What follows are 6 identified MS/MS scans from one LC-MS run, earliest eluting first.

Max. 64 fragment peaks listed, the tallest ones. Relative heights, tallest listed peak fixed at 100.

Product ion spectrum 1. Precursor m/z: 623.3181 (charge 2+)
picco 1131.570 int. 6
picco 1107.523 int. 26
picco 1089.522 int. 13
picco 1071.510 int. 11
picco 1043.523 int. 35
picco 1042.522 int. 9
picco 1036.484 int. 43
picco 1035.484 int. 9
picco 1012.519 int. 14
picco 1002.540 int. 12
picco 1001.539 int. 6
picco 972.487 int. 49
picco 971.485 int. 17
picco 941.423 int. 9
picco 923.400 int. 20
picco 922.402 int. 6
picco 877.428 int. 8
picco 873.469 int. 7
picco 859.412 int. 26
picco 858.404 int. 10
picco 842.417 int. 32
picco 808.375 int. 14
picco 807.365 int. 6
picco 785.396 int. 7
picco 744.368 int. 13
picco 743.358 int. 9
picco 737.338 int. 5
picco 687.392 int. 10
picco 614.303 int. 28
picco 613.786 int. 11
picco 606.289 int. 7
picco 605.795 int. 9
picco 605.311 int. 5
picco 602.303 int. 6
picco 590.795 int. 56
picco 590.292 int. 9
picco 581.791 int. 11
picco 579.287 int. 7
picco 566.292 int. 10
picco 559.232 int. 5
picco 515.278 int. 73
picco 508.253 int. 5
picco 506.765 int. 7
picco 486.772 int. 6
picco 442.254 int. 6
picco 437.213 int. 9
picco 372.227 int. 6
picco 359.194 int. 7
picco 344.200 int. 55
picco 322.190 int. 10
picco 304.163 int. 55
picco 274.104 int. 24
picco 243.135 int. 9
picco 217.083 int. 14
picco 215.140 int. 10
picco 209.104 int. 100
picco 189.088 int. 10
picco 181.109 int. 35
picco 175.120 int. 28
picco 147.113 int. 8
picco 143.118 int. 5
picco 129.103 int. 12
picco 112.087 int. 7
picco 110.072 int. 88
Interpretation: SEGLGDEVQRR (90%)
Error: +8.6 ppm
Marked peaks:
175.120  y1
687.392  y5
344.200  y5++
486.772  y8++
515.278  y9++
217.083  b2
274.104  b3
1071.510  b10
442.254  y3-NH3
785.396  y6-NH3
842.417  y7-NH3
1012.519  y9-NH3
506.765  y9-NH3++
189.088  a2
1043.523  a10
112.087  immonium R-NH3
Likely also present: HALDAAM(ox)VDER [z=2] - b2 209.104, y2 304.163, b3 322.190, b4 437.213, b5 508.253, b6 579.287, y7 807.365, y8 922.402, y9 1035.484

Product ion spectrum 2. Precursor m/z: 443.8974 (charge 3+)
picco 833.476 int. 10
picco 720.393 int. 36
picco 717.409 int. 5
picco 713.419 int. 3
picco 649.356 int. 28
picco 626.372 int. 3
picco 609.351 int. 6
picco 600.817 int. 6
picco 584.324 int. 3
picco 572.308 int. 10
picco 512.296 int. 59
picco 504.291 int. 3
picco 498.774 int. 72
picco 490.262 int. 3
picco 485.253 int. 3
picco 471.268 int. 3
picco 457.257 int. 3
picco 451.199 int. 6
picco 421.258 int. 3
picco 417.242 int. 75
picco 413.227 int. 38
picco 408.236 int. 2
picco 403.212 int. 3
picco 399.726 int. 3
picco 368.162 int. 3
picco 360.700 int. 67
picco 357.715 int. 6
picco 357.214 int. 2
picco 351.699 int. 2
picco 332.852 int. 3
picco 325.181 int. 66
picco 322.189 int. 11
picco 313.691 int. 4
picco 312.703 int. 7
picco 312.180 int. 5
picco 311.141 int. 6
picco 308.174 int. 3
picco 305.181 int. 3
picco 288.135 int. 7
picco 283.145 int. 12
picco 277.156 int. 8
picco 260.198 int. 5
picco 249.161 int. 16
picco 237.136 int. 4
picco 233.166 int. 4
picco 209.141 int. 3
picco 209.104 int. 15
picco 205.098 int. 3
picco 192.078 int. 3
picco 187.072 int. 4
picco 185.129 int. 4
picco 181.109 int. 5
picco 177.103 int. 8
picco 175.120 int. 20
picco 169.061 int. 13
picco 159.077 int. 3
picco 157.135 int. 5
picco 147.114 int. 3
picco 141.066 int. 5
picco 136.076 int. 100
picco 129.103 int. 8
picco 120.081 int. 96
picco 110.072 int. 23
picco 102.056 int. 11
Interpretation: EGFYLAHVTHR (99%)
Error: +5.9 ppm
Marked peaks:
175.120  y1
312.180  y2
413.227  y3
512.296  y4
649.356  y5
325.181  y5++
720.393  y6
360.700  y6++
833.476  y7
417.242  y7++
498.774  y8++
332.852  y8+++
572.308  y9++
600.817  y10++
187.072  b2
408.236  y7-H2O++
490.262  y8-NH3++
169.061  b2-H2O
102.056  a1
159.077  a2
157.135  internal-LA-CO
177.103  internal-GF-CO
181.109  internal-AH-CO
185.129  internal-LA
205.098  internal-GF
209.104  internal-AH
209.141  internal-HV-CO
237.136  internal-HV
249.161  internal-YL-CO
277.156  internal-YL
283.145  internal-FY-CO
308.174  internal-AHV
311.141  internal-FY
322.189  internal-LAH
368.162  internal-GFY
421.258  internal-LAHV
485.253  internal-YLAH
110.072  immonium H
120.081  immonium F
136.076  immonium Y

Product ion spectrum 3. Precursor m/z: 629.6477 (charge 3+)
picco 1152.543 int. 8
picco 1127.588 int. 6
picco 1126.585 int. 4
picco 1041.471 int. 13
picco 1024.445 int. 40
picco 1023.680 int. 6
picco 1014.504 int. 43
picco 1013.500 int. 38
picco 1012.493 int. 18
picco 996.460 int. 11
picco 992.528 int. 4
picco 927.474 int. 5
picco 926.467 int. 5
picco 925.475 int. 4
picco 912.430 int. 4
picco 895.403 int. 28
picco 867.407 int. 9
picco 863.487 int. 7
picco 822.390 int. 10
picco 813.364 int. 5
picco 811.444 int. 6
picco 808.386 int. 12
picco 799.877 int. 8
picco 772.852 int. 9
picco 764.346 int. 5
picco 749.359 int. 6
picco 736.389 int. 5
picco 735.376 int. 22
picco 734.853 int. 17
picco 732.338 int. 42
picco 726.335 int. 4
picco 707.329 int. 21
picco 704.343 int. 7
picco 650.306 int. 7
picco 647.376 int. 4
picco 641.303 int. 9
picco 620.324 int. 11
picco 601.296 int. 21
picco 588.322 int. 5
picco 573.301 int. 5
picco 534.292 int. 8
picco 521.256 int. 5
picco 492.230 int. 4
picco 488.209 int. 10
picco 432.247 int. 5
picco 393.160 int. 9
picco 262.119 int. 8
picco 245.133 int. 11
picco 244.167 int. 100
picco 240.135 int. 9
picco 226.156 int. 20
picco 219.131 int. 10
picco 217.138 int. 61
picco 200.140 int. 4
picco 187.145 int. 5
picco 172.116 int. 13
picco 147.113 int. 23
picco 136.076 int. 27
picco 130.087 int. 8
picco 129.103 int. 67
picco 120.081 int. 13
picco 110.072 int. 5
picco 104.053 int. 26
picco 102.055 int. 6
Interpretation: TDRDIMYEKFNMVPK (99%)
Error: +7.7 ppm
Marked peaks:
147.113  y1
244.167  y2
588.322  y5
863.487  y7
432.247  y7++
992.528  y8
488.209  b4
601.296  b5
732.338  b6
895.403  b7
1024.445  b8
1152.543  b9
650.306  b10++
707.329  b11++
772.852  b12++
822.390  b13++
129.103  y1-H2O
130.087  y1-NH3
226.156  y2-H2O
749.359  y12-NH3++
641.303  b10-H2O++
764.346  b12-NH3++
573.301  a5
704.343  a6
867.407  a7
217.138  internal-IM-CO
245.133  internal-IM
262.119  internal-FN
393.160  internal-FNM
492.230  internal-FNMV
521.256  internal-KFNM
102.055  immonium E
104.053  immonium M
120.081  immonium F
136.076  immonium Y

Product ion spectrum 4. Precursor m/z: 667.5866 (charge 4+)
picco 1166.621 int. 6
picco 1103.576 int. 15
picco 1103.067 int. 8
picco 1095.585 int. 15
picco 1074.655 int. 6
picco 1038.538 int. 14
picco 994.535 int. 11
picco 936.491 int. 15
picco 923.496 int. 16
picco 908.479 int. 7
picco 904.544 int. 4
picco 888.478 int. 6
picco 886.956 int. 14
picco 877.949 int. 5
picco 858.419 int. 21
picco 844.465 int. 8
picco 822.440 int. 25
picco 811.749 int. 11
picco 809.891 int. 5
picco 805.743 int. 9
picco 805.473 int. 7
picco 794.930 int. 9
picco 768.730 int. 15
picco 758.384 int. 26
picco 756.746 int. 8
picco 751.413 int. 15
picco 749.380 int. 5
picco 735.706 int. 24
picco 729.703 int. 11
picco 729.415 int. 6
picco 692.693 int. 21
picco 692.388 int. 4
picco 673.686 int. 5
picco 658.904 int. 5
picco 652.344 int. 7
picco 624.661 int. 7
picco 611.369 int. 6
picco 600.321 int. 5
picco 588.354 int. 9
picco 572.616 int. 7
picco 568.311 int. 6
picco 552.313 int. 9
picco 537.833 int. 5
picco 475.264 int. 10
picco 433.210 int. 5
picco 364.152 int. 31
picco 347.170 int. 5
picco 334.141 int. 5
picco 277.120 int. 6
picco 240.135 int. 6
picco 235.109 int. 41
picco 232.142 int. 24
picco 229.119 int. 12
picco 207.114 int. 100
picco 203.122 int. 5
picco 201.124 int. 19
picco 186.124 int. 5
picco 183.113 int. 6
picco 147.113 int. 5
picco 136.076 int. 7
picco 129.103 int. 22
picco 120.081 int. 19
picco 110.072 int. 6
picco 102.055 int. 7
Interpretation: SFEVEGFVEKPDHATATAYLKDGR (99%)
Error: +7.4 ppm
Marked peaks:
232.142  y2
347.170  y3
475.264  y4
588.354  y5
751.413  y6
923.496  y8
994.535  y9
1095.585  y10
1166.621  y11
652.344  y12++
758.384  y14++
886.956  y16++
936.491  y17++
624.661  y17+++
673.686  y18+++
1038.538  y19++
692.693  y19+++
735.706  y20+++
768.730  y21+++
811.749  y22+++
235.109  b2
364.152  b3
749.380  y14-H2O++
877.949  y16-H2O++
207.114  a2
201.124  internal-EV-CO
229.119  internal-EV
277.120  internal-FE
334.141  internal-EGF
433.210  internal-VEGF
102.055  immonium E
110.072  immonium H
120.081  immonium F
136.076  immonium Y

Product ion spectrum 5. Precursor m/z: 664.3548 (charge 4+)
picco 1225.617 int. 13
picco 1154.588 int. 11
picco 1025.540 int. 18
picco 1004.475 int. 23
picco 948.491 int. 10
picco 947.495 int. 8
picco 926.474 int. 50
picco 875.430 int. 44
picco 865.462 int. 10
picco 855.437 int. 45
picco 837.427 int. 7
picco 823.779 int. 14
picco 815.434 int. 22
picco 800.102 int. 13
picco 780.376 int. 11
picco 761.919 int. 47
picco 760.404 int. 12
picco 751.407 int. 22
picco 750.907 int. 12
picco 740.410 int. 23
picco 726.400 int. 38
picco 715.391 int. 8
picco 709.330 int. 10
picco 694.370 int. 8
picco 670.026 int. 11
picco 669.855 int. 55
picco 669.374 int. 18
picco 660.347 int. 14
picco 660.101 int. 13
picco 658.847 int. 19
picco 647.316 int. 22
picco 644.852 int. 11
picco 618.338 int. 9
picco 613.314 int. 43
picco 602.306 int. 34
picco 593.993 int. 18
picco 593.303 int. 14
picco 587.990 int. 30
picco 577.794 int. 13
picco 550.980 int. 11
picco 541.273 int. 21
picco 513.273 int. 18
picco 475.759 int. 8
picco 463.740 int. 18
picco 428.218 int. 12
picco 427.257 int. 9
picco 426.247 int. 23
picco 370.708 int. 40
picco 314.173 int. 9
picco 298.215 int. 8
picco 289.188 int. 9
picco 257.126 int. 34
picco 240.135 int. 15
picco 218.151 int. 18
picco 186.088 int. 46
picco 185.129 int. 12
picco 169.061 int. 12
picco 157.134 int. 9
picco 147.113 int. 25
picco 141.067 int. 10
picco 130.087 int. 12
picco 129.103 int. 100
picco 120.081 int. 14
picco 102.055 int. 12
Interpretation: ANAFKDIDEKAIIAEVADAKDHAAK (99%)
Error: +7.1 ppm
Marked peaks:
147.113  y1
218.151  y2
289.188  y3
426.247  y4
541.273  y5
669.374  y6
740.410  y7
370.708  y7++
855.437  y8
428.218  y8++
926.474  y9
463.740  y9++
1025.540  y10
513.273  y10++
1154.588  y11
577.794  y11++
1225.617  y12
613.314  y12++
669.855  y13++
726.400  y14++
761.919  y15++
550.980  y16+++
593.993  y17+++
670.026  y19+++
800.102  y22+++
823.779  y23+++
186.088  b2
257.126  b3
647.316  b6
760.404  b7
875.430  b8
1004.475  b9
602.306  b11++
658.847  b12++
715.391  b13++
750.907  b14++
815.434  b15++
129.103  y1-H2O
130.087  y1-NH3
837.427  y8-H2O
169.061  b2-NH3
593.303  b11-H2O++
660.101  precursor-NH3++++
157.134  internal-AI-CO
185.129  internal-AI
298.215  internal-AII
314.173  internal-IAE
427.257  internal-IIAE
102.055  immonium E
120.081  immonium F
660.347  precursor-NH3++++ M+1

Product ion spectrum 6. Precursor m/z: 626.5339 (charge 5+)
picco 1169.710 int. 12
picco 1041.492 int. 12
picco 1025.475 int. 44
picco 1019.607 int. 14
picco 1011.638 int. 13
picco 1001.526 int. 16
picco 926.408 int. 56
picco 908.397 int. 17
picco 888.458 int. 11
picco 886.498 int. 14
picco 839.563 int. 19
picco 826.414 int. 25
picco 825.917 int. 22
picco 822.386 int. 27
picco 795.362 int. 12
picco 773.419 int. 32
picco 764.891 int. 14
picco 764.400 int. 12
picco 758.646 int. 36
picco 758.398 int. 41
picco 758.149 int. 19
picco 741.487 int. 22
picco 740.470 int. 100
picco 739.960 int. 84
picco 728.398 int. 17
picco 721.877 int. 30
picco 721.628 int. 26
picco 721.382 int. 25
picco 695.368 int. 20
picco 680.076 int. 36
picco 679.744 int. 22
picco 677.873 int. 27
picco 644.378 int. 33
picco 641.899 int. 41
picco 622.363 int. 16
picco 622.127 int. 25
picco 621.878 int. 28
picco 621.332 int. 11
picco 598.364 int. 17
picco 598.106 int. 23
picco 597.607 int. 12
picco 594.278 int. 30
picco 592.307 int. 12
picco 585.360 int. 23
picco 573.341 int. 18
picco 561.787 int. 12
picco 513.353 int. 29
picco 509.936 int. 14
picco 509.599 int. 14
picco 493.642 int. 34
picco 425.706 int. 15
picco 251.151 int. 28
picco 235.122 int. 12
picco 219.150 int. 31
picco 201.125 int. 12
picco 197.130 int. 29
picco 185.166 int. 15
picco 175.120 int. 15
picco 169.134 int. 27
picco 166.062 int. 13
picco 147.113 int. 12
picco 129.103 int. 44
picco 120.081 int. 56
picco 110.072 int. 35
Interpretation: VFDKDRVALVMDHFTPQKDIEAAQQVK (90%)
Error: +6.6 ppm
Marked peaks:
147.113  y1
573.341  y5
644.378  y6
773.419  y7
886.498  y8
1001.526  y9
677.873  y12++
728.398  y13++
695.368  b12++
509.599  b13+++
592.307  b15+++
129.103  y1-H2O
219.150  a2
110.072  immonium H
120.081  immonium F
509.936  b13+++ M+1
Likely also present: IVGEHGDSMVPVISATAVGGIPIKR [z=4] - y1 175.120, y4 513.353, b8 795.362, b9 926.408, y10 1011.638, b10 1025.475, y12 1169.710

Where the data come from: Species in the dataset: Nitratidesulfovibrio vulgaris str. Hildenborough and Methanococcus maripaludis S2. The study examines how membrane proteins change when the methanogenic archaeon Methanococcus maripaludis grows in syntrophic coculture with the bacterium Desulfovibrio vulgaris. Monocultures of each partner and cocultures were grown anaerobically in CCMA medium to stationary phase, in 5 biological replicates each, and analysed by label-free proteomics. Sample conditions: material: whole cells; medium: CCMA medium, anaerobic, 37 °C; time: stationary phase. Protease: trypsin. Precursors were fragmented using HCD; instrument: Orbitrap Exploris 480.